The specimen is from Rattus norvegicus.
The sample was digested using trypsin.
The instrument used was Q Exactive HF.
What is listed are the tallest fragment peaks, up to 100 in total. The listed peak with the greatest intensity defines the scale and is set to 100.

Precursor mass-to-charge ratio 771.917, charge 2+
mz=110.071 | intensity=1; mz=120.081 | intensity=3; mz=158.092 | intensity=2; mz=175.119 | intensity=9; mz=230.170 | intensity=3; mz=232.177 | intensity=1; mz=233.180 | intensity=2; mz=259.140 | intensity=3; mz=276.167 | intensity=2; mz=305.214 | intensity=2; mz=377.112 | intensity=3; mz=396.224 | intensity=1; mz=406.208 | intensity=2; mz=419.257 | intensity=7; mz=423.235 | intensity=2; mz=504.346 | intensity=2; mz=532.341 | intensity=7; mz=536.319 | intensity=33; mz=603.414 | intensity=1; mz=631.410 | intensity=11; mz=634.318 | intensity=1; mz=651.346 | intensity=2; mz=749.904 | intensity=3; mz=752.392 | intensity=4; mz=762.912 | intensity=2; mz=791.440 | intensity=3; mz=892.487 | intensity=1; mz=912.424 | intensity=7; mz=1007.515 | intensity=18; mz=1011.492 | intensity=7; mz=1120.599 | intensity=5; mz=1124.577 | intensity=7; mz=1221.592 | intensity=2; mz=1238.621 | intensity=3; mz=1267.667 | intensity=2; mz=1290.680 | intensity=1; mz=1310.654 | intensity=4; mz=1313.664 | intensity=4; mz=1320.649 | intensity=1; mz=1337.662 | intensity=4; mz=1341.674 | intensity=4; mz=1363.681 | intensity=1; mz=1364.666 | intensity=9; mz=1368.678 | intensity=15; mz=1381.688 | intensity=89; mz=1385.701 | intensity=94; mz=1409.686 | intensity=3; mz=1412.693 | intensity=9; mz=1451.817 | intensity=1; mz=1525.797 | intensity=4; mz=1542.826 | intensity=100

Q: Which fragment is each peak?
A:
y1 175.119
y2 276.167
y3 423.235
y4 536.319
y5 651.346
y6 752.392
y7 912.424
y8 1011.492
y9 1124.577
b1 419.257
b2 532.341
b3 631.410
b4 791.440
b5 892.487
b6 1007.515
b7 1120.599
b8 1267.667
y1-NH3 158.092
y2-NH3 259.140
y3-NH3 406.208
y5-NH3 634.318
a2 504.346
a3 603.414
prec-H2O++ 762.912
prec 1542.826
int. C[Carbamidomethyl]TD 377.112
immonium F 120.081
tag ion 305.214

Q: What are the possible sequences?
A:
1. [TMTpro]-NLVC[Carbamidomethyl]TDLFTR: 0.99

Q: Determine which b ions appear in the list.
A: b1, b2, b3, b4, b5, b6, b7 and b8.

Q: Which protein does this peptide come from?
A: Probable ATP-dependent RNA helicase DDX6 (Ddx6, D3ZD73), residues 387 to 396.

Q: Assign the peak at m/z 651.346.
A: At m/z 651.346 the ion is y5, which denotes the last 5 residues (DLFTR), charge 1+.